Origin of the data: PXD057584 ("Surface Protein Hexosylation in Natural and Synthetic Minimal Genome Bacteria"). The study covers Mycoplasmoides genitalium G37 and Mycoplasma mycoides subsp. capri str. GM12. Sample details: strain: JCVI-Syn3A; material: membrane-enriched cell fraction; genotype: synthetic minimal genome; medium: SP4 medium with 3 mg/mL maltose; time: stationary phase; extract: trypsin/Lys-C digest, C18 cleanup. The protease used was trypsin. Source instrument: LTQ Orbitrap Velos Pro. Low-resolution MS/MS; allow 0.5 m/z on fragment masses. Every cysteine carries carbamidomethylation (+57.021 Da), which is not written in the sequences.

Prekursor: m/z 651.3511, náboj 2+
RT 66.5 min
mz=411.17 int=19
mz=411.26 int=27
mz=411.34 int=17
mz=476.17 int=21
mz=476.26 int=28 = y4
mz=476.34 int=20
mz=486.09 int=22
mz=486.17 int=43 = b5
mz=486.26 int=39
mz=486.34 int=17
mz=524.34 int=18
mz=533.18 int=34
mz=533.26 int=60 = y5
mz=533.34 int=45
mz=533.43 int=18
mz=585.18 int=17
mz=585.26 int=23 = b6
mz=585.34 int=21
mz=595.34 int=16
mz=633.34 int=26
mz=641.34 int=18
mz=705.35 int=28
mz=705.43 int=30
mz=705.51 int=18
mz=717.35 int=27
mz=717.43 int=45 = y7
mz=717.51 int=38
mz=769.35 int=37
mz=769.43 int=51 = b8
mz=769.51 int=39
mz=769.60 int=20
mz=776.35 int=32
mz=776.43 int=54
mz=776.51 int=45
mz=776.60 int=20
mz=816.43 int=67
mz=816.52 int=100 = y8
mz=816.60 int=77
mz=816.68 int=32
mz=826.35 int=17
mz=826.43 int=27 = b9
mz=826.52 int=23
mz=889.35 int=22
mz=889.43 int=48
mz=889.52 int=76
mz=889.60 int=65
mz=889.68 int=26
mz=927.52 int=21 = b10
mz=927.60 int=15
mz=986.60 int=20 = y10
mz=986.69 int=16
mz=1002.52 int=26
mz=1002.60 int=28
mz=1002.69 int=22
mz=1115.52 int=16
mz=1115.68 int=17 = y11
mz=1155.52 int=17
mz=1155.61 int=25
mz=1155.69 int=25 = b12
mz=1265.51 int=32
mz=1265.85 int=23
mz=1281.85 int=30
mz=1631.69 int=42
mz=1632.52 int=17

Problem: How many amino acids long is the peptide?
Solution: 13 residues.

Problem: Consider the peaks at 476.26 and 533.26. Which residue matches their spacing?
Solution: The spacing of 57.00 matches glycine (G), whose residue mass is 57.02.

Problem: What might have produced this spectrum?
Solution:
- DAEGIVAIGTEVK: 99%

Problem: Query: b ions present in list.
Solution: b5, b6, b8, b9, b10 and b12.

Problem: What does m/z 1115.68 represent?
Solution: Ion: y11. m/z: 1115.68. Corresponds to the last 11 residues (EGIVAIGTEVK), charge 1+.

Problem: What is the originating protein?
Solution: DNA-directed RNA polymerase subunit beta (rpoB, Q6MRX6, Mycoplasma mycoides), residues 896 to 908.

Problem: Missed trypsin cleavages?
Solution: Missed sites: 0.